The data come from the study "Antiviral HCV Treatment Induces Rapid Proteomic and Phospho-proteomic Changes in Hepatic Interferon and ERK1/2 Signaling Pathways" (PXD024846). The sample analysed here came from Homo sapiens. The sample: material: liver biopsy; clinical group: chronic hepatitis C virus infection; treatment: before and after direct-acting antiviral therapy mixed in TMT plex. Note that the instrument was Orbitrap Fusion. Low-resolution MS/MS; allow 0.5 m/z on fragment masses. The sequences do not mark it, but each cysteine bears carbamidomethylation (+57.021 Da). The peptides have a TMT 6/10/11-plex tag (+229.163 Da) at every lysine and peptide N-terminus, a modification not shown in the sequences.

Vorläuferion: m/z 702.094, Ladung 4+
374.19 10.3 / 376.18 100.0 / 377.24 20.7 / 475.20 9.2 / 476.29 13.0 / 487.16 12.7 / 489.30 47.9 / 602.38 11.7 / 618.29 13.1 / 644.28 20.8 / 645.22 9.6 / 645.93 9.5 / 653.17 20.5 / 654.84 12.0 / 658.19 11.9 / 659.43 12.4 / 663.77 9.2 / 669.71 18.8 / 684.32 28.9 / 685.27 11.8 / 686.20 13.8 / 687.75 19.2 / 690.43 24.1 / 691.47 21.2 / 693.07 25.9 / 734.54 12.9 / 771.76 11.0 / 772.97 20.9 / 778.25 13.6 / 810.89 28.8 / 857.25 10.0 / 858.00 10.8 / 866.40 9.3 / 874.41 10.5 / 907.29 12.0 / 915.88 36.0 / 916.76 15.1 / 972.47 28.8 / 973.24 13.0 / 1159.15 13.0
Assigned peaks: no assignments
Possible identities: no reliable match
Precursor neutral mass: 2804.347 Da